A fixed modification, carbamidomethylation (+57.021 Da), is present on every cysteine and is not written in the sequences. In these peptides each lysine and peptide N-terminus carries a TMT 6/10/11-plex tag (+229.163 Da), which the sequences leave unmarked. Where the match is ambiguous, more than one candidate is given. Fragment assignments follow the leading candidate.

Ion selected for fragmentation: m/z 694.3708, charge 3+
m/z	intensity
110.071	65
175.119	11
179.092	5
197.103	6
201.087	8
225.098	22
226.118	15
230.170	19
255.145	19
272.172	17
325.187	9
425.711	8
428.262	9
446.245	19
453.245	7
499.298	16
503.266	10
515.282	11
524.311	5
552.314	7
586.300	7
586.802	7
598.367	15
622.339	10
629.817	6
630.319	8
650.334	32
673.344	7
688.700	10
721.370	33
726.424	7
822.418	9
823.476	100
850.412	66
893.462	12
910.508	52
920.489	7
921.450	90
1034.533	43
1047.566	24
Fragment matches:
  110.071 H immonium
  175.119 y1
  197.103 HS-CO internal
  201.087 AE internal
  225.098 HS internal
  226.118 PQ internal
  230.170 cleaved tag
  255.145 y2-NH3
  272.172 y2
  325.187 PQV internal
  428.262 y4
  446.245 b2
  453.245 PQVAG internal
  499.298 y5
  503.266 b3
  515.282 y10-H2O^2
  552.314 PQVAGV internal
  586.300 b9^2
  586.802 b9^2+i
  598.367 y6
  622.339 a4
  629.817 b10^2
  630.319 b10^2+i
  650.334 b4
  688.700 parent-NH3^3
  721.370 b5
  726.424 y7
  822.418 a6
  823.476 y8
  850.412 b6
  893.462 a7
  910.508 y9
  921.450 b7
  1034.533 b8
  1047.566 y10
Peptide call: TDGFAEAIHSPQVAGVPR [very high]
Calculated mass: 2080.0904 Da
Precursor mass error: +0.1 ppm
Backbone bonds with an ion: 15 of 17
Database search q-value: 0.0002
Observed mass: 2080.091 Da
Order taken from the database: T1-D2, G15-V16

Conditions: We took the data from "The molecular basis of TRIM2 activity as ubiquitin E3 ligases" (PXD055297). Organisms in this study: Homo sapiens and Mus musculus. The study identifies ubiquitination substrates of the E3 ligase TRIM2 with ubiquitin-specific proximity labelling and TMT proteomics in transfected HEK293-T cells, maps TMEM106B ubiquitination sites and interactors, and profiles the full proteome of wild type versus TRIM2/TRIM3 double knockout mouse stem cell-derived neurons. The sample: method: TMT isobaric labelling, high pH reversed-phase fractionation, nanoLC-MS/MS DDA; fraction: fraction 10. Digestion of the proteins employed trypsin. Fragmentation: HCD.